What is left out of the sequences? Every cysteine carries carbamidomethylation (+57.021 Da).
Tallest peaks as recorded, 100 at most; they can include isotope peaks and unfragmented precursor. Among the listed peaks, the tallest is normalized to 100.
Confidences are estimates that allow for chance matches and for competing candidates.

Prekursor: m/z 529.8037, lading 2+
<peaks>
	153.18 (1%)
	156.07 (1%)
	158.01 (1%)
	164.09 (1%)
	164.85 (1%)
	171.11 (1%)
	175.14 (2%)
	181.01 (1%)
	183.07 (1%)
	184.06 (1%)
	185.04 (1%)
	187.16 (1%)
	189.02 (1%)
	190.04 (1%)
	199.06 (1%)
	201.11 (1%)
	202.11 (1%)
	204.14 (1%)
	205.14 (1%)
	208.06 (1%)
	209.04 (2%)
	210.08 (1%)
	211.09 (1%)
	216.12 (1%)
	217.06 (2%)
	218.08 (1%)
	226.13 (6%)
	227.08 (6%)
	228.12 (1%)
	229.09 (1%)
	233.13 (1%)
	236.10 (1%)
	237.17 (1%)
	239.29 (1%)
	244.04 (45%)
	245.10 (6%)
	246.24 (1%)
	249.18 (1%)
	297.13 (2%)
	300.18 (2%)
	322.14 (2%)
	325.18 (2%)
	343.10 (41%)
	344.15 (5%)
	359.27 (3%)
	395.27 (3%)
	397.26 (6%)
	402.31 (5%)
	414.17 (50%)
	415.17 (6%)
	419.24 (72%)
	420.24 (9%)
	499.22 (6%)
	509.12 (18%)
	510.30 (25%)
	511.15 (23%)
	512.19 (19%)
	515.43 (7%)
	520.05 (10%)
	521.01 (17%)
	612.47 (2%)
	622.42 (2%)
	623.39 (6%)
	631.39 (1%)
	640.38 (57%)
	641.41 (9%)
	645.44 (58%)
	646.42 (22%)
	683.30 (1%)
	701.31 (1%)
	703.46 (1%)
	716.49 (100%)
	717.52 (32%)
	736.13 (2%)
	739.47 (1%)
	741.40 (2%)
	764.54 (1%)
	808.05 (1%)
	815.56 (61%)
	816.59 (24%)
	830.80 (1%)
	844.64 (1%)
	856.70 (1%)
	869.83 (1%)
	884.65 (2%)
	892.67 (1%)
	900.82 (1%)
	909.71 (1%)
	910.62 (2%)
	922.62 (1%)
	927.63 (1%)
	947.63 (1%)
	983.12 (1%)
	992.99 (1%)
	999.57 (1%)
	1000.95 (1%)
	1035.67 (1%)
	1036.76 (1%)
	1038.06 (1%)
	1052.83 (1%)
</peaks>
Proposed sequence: DQVAIIPFR (very strong)
Modified residues: none
Mass error: +0.8 ppm
Measured neutral mass: 1057.593 Da
Residues whose order the peaks leave open: D1-Q2, P7-R9
Interpreted peaks: y(6) = 716.49 | y(3) = 419.24 | y(7) = 815.56 | y(5) = 645.44 | b(6) = 640.38 | b(4) = 414.17 | b(2) = 244.04 | b(3) = 343.10 | y(6) 13C = 717.52 | b(5)-NH3 = 510.30 | y(7) 13C = 816.59 | y(5) 13C = 646.42 | precursor-H2O++ = 521.01 | b(6) 13C = 641.41 | y(3) 13C = 420.24 | y(4)-NH3 = 515.43 | b(4) 13C = 415.17 | b(4)-NH3 = 397.26 | b(2)-NH3 = 227.08 | a(5) = 499.22 | b(2)-H2O = 226.13 | b(6)-NH3 = 623.39 | y(3)-NH3 = 402.31 | b(6)-H2O = 622.42 | b(3)-H2O = 325.18 | a(6) = 612.47

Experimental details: The sample derives from Populus tremula x Populus alba. Sample conditions: strain: INRA 717-1B4; material: leaf; extract: chitin bead affinity pull-down, SDS-PAGE gel slice in-gel tryptic digest. For digestion, trypsin was used. Acquired on LTQ Orbitrap Velos. Expect fragment mass errors of up to 0.5 m/z.